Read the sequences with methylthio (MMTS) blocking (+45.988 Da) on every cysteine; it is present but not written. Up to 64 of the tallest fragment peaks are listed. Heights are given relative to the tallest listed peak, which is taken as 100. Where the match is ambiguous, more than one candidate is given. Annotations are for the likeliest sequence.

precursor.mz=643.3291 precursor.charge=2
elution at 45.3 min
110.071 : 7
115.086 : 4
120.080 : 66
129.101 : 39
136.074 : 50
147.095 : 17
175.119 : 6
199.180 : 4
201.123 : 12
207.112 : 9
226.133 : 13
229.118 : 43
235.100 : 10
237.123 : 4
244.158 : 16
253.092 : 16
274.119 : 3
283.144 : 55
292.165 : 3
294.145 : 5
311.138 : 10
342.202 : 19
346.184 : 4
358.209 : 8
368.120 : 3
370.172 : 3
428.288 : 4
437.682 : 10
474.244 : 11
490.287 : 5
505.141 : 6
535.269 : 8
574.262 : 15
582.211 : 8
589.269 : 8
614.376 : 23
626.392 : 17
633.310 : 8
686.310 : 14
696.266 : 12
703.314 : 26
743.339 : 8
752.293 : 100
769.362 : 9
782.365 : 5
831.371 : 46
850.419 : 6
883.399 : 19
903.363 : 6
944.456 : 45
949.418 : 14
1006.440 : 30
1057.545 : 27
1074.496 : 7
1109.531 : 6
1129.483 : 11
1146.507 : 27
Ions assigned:
831.371: y7+
944.456: y8+
229.118: b2+
1057.545: y9+
703.314: y6+
342.202: b3+
201.123: a2+
474.244: y4+
589.269: y5+
175.119: y1+
346.184: y3+
Leading candidate: VEILQNDQGNR
Confidence: confident, 99%
Formula: C52H88N18O20
Calculated monoisotopic mass: 1284.6422 Da
Cleavages seen: 8 of 10
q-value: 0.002
Measured neutral mass: 1284.644 Da
Residues the ladder does not order: V1-E2, G9-N10

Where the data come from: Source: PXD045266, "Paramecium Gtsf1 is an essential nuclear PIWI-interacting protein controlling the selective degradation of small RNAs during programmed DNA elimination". organism=Paramecium triaurelia. Recorded for this sample: strain: 51; material: whole cells; time: about 1.5 h before onset of autogamy; extract: anti-FLAG immunoprecipitation. The peptides result from digestion with trypsin. These spectra were measured on LTQ Orbitrap Elite.